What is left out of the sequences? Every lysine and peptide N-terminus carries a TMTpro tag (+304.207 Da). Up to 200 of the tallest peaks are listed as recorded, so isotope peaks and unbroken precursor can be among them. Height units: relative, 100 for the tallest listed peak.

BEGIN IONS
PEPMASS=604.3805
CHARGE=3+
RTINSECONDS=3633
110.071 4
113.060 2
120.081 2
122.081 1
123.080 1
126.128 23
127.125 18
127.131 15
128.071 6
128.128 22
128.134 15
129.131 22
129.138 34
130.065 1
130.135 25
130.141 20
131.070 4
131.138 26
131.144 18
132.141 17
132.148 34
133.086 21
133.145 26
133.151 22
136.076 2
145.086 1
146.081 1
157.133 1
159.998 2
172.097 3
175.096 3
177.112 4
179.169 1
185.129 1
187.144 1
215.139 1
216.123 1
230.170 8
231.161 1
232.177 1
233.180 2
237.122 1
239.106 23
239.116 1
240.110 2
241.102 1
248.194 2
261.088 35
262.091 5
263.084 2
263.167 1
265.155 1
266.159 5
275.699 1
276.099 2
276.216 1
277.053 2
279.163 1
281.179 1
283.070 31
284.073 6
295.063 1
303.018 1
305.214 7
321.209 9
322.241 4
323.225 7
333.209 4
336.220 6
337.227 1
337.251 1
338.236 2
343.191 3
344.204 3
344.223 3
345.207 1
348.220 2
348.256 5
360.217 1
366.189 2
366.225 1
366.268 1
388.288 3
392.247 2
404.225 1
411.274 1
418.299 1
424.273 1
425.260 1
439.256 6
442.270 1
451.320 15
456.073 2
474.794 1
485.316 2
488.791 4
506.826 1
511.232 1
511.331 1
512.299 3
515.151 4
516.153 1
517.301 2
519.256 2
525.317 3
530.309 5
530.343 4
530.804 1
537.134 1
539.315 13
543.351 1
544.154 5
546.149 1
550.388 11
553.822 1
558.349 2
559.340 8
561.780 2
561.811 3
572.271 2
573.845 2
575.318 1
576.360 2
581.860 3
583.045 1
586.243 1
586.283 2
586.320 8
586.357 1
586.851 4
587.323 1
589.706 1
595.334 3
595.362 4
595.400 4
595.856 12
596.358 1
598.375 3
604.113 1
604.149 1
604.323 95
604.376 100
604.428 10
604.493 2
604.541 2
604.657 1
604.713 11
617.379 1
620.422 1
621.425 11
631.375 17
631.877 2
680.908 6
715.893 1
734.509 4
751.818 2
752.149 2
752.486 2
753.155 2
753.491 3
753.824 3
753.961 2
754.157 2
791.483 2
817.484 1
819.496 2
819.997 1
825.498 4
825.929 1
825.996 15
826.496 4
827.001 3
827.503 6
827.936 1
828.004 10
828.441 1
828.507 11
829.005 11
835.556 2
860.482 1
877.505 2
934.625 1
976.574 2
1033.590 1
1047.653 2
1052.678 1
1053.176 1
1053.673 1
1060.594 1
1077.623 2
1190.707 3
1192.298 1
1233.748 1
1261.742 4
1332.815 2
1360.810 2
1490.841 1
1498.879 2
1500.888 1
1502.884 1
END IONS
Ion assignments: tag reporter 126.128, tag reporter 127.125, tag reporter 127.131, tag reporter 128.128, tag reporter 128.134, tag reporter 129.131, tag reporter 129.138, tag reporter 130.135, tag reporter 130.141, tag reporter 131.138, tag reporter 131.144, tag reporter 132.141, tag reporter 132.148, tag reporter 133.145, tag reporter 133.151, b1++ 231.161, y2++ 275.699, whole tag 305.214, b4-NH3++ 366.225, b5++ 439.256, y1+ 451.320, b6++ 488.791, b7-H2O++ 530.309, b7-NH3++ 530.804, b7++ 539.315, b2-NH3+ 543.351, y2+ 550.388, b8-H2O++ 586.851, b8++ 595.856, b8++ M+1 596.358, precursor-H2O+++ 598.375, precursor+++ 604.376, y3+ 621.425, b9++ 631.375, b9++ M+1 631.877, b10++ 680.908, y4+ 734.509, y5+ 835.556, b5-NH3+ 860.482, b5+ 877.505, y6+ 934.625, b6+ 976.574, b7-NH3+ 1060.594, b7+ 1077.623, b8+ 1190.707, y9-H2O+ 1233.748, b9+ 1261.742, y10-H2O+ 1332.815, b10+ 1360.810
Likeliest peptide: RVSTEVTLAVK (very strong, 99%)
Modifications: only the fixed ones
Chemical formula: C68[13C]14H145N17[15N]4O23
Calculated monoisotopic mass: 1810.1173 Da
Error: +1.3 ppm
Cleavages seen: 7 of 10
Protein: Phosphatidylinositol-3-phosphatase SAC1 (SACM1L, Q9NTJ5)
Residues: 35-45
Species: Homo sapiens
Measured neutral mass: 1810.120 Da
Order taken from the database: V2-E5

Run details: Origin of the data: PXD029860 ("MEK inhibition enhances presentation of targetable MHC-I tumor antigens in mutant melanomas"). Species of origin: Homo sapiens. The sample: strain: IPC-298; material: melanoma cells. Digestion: trypsin. Instrument: Orbitrap Exploris 480, HCD.